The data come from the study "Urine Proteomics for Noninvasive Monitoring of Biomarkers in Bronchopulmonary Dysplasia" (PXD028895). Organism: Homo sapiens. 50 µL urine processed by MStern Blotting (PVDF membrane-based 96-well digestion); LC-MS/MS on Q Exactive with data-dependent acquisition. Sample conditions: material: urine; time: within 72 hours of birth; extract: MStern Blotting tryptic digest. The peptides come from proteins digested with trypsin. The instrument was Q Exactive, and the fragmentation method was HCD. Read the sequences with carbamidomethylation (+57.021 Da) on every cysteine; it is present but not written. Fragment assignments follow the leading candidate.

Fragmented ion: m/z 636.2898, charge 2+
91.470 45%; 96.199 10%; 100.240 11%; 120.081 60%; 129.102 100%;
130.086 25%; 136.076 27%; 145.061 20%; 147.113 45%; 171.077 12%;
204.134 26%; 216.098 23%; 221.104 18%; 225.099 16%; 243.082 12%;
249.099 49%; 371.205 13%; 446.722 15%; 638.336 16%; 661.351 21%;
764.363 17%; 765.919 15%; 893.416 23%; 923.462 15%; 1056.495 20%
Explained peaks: 147.113 [y1 +K] | 204.134 [y2 +G] | 764.363 [y7] | 893.416 [y8 +E] | 1056.495 [y9 +Y] | 145.061 [b2 +SG] | 216.098 [b3 +A] | 129.102 [y1-H2O] | 130.086 [y1-NH3] | 136.076 [imm Y]
Possible identities:
- SGAYEKTDTDGK | 99%
PTMs: none | Formula: C52H82N14O23 | Error: -2.1 ppm | Backbone bonds with an ion: 6 of 11 | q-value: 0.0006 | Organism: Homo sapiens | Precursor neutral mass: 1270.565 Da | Termini: one end was not made by the enzyme | Order not shown by the fragments: S1-G2, K6-D10